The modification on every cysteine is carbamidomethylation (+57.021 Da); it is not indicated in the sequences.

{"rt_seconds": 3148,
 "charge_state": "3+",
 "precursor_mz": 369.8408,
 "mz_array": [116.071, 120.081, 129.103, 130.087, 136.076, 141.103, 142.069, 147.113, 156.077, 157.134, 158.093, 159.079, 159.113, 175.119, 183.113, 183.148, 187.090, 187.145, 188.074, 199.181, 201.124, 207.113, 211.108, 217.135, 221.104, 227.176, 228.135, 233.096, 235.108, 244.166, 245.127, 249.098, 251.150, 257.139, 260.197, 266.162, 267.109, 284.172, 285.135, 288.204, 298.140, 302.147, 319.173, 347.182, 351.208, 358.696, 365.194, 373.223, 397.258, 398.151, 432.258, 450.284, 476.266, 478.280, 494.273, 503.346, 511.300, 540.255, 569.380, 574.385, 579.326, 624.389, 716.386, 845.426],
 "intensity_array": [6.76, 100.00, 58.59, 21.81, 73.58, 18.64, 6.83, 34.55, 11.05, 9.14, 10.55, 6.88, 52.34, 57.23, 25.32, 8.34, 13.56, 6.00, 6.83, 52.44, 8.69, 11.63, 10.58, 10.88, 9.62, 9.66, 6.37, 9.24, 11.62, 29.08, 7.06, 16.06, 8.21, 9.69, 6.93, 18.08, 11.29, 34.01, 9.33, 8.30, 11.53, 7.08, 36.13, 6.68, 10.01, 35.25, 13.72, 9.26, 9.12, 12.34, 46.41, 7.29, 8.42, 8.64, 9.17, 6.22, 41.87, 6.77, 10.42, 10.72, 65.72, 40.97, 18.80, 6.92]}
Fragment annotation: {"immonium F": 120.081, "y1-NH3": 158.093, "y1": 175.119, "y2-NH3": 245.127, "y3-NH3": 302.147, "y3": 319.173, "y6²⁺": 358.696, "MEH internal": 398.151, "y4": 432.258, "y5": 579.326, "y6": 716.386, "y7": 845.426}
Match: MMEHFLGSR
Conf.: confident, 99%
Mods: none; Chemical formula: C47H74N14O13S2; Explained intensity: 32%; Bond coverage: 6 of 8; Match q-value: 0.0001; Protein match: Aminopeptidase (100127099, I3VR72); Position in protein: 394-402; Observed mass: 1106.501 Da

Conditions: Sampled organism(s): Bombyx mori. Recorded for this sample: material: whole animal; time: pupa, day 3 post-pupation; stage: pupa. The digestion used trypsin. Instrument = Orbitrap Exploris 480; fragmentation = HCD.